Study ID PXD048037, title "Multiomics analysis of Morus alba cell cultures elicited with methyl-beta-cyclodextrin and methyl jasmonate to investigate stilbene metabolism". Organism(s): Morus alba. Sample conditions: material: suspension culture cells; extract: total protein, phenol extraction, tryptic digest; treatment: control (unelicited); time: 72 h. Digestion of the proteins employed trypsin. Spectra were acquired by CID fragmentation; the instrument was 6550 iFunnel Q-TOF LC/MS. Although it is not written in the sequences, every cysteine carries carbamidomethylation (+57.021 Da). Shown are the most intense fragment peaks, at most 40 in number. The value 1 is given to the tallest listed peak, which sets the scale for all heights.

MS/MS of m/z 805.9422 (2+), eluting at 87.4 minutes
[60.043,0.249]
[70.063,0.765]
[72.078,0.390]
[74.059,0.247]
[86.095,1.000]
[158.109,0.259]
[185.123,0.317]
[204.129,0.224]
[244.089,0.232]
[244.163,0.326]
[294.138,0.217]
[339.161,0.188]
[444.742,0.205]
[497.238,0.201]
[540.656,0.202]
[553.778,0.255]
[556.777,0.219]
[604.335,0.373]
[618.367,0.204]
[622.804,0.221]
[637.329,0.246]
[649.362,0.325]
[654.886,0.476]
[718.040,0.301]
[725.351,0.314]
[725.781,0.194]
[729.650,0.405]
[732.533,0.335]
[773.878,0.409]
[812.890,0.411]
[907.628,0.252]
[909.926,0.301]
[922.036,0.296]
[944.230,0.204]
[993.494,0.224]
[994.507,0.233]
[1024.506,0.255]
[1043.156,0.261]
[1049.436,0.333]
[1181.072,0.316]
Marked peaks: nothing assigned
Sequence: unidentified